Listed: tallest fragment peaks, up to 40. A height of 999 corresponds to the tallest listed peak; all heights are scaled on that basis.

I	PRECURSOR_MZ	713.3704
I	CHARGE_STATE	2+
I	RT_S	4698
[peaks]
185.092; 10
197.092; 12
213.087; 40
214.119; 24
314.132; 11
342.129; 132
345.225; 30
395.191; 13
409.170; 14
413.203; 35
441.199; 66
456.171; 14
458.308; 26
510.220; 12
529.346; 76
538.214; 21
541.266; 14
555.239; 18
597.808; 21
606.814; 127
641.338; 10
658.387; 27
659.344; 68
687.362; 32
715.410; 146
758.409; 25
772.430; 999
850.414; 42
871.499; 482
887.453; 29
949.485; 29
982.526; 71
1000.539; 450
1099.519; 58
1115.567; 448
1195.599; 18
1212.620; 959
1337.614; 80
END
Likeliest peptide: VNPDEVGGEALGRL [confident]
Modified residues: none
Precursor mass error: +0.2 ppm
Matched intensity: 90%
Cleavages seen: 10 of 13
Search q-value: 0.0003
Precursor neutral mass: 1424.726 Da
Explained peaks:
- 185.092: internal-PD-CO
- 197.092: b2-NH3
- 213.087: internal-PD
- 214.119: b2
- 342.129: internal-PDE
- 345.225: y3
- 409.170: b4-NH3
- 441.199: internal-PDEV
- 456.171: internal-NPDE
- 458.308: y4
- 529.346: y5
- 538.214: b5-NH3
- 555.239: b5
- 597.808: y12-H2O^2+
- 606.814: y12^2+
- 658.387: y6
- 715.410: y7
- 772.430: y8
- 871.499: y9
- 982.526: y10-H2O
- 1000.539: y10
- 1115.567: y11
- 1195.599: y12-NH3
- 1212.620: y12

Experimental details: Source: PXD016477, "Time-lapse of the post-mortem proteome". Sample from Mus musculus. This study follows the proteome of the mouse mandible (dentary) through post-mortem time to see which cellular pathways persist or change after death. Dentaries from adult male mice kept at 21 °C after death were collected at 1, 3, 6, 24, 96, 168 and 720 h post-mortem, with three or four dentaries per time point, and compared by label-free spectral counting. For digestion, trypsin was used. Acquired on Q Exactive.